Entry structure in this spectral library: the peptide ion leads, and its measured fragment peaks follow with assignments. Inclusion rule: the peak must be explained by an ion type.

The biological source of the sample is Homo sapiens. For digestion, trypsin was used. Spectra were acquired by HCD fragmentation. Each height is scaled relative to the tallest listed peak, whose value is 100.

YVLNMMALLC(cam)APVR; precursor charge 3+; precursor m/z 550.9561
602.306: 100 = y5+
136.076: 55 = immonium Y
715.390: 53 = y6+
175.119: 47 = y1+
442.275: 37 = y4+
371.239: 30 = y3+
235.143: 29 = a2+
104.053: 23 = immonium M
263.140: 19 = b2+
354.214: 16 = y3-NH3+
828.479: 10 = y7+
133.043: 10 = immonium C(cam)
621.302: 10 = b5+
228.134: 10 = int. LN
899.508: 7 = y8+
200.141: 6 = int. LN-CO
197.129: 6 = int. PV
158.092: 5 = y1-NH3+
735.329: 5 = b6-NH3+
169.133: 4 = int. PV-CO
Match confidence: 99%

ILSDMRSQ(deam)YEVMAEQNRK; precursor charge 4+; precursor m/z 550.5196
199.180: 100 = a2+
658.299: 87 = y16+++
745.396: 78 = y6+
136.076: 76 = immonium Y
590.949: 66 = y14+++
695.994: 56 = y17+++
876.434: 54 = y7+
104.053: 42 = immonium M
147.113: 36 = y1+
102.055: 35 = immonium E
674.360: 32 = y5+
129.103: 32 = y1-H2O+
227.175: 32 = b2+
201.123: 24 = int. LS
958.467: 24 = y8-NH3+
438.719: 24 = y7++
545.317: 23 = y4+
373.201: 21 = y6++
130.086: 18 = y1-NH3+
488.252: 15 = y8++
173.128: 15 = int. LS-CO
417.257: 10 = y3+
Match confidence: 95%

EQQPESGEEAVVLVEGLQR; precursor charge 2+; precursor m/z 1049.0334
1711.884: 100 = y16+
814.479: 82 = y7+
856.448: 79 = y16++
602.326: 77 = y5+
913.548: 72 = y8+
701.395: 57 = y6+
240.098: 48 = b2-H2O+
911.472: 43 = y17-H2O++
368.156: 43 = b3-H2O+
1012.616: 41 = y9+
473.283: 39 = y4+
1083.651: 38 = y10+
386.167: 38 = b3+
1398.763: 35 = y13+
1212.693: 34 = y11+
1485.789: 31 = y14+
258.109: 31 = b2+
101.071: 24 = immonium Q
1341.731: 17 = y12+
303.178: 16 = y2+
500.200: 16 = int. PESGE
847.942: 15 = y16-NH3++
629.242: 12 = int. PESGEE
314.134: 7 = int. PES
227.103: 7 = int. PE
1067.423: 7 = b10-H2O+
257.125: 6 = int. QQ
1283.571: 6 = b12+
1184.504: 6 = b11+
847.440: 6 = y16-H2O++
920.975: 6 = y17++ 13C
681.286: 6 = b6-H2O+
867.347: 6 = b8-H2O+
594.250: 5 = b5-H2O+
699.295: 5 = b6+
175.119: 5 = y1+
1614.835: 5 = y15+
1086.438: 5 = b10+ 13C
920.477: 4 = y17++
1085.434: 4 = b10+
1265.562: 4 = b12-H2O+
996.391: 4 = b9-H2O+
738.308: 4 = b7-H2O+
Match confidence: 99%

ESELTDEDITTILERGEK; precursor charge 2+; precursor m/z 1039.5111
1031.006: 100 = precursor-NH3++
1030.510: 65 = precursor-H2O++
1046.583: 60 = y9+
346.124: 56 = b3+
731.404: 46 = y6+
328.114: 42 = b3-H2O+
1620.811: 41 = y14+ 13C
1619.816: 35 = y14+
1518.761: 30 = y13+
1159.669: 27 = y10+
1274.696: 27 = y11+
945.537: 27 = y8+
542.245: 24 = b5-H2O+
810.406: 23 = y14++
199.071: 22 = b2-H2O+
866.954: 22 = y15++
1404.735: 22 = y12+ 13C
1403.741: 21 = y12+
102.055: 20 = a1+
844.489: 20 = y7+
618.320: 19 = y5+
217.082: 18 = b2+
489.280: 16 = y4+
441.198: 16 = b4-H2O+
459.206: 15 = b4+
243.134: 13 = int. EL
919.351: 13 = b8+
215.139: 13 = int. LT
147.113: 12 = y1+
461.152: 12 = int. TDED
675.286: 11 = b6+
657.269: 10 = b6-H2O+
431.215: 9 = a4+
931.469: 8 = y16++
330.168: 7 = int. SEL
129.103: 7 = y1-H2O+
560.260: 7 = b5+
1014.432: 6 = b9-H2O+
1032.439: 6 = b9+
901.344: 6 = b8-H2O+
333.177: 6 = y3+
Match confidence: 99%